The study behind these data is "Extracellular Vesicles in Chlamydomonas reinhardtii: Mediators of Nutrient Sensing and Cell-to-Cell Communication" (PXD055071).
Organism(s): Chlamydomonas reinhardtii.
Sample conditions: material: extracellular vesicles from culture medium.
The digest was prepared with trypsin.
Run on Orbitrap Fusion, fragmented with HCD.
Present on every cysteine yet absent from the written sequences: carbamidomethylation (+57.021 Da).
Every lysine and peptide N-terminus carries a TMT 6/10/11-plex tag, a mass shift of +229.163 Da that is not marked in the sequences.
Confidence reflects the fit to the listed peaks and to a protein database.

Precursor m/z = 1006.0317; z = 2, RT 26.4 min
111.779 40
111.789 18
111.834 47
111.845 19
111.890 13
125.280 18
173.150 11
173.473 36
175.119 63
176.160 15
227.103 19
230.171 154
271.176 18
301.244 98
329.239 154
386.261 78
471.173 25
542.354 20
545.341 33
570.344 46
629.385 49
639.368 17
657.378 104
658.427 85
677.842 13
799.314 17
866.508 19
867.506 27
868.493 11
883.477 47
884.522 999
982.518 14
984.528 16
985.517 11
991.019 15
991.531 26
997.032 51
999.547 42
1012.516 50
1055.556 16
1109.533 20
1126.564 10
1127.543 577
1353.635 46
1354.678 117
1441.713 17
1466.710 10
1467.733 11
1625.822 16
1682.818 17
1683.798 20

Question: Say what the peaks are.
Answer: 175.119 is y1; 227.103 is internal-PE; 230.171 is intact tag; 271.176 is y2-NH3; 301.244 is a1; 329.239 is b1; 386.261 is b2; 471.173 is internal-PEED; 545.341 is y5; 570.344 is b4; 629.385 is a5; 639.368 is b5-H2O; 657.378 is b5; 658.427 is y6; 677.842 is y12^2+; 866.508 is y8-H2O; 883.477 is b7; 884.522 is y8; 982.518 is y9-NH3; 997.032 is precursor-H2O^2+; 999.547 is y9; 1012.516 is b8; 1109.533 is b9-H2O; 1127.543 is b9; 1353.635 is b11; 1354.678 is y12; 1441.713 is y13; 1466.710 is b12; 1625.822 is y15; 1682.818 is y16

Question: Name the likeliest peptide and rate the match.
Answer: VGPSSPEEDPEIGSILR
Confidence in the match: 99%
Alternatives: none close

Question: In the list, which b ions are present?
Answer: b1, b2, b4, b5, b7, b8, b9, b11 and b12.

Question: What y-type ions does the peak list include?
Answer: y1, y5, y6, y8, y9, y12, y13, y15 and y16.

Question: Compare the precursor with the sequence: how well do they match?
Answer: The calculated m/z equals 1006.0309; accordingly, the error equals +0.8 ppm.

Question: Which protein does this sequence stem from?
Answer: Protein kinase domain-containing protein (CHLRE_09g393650v5, A0A2K3DDD0), residues 99 to 115.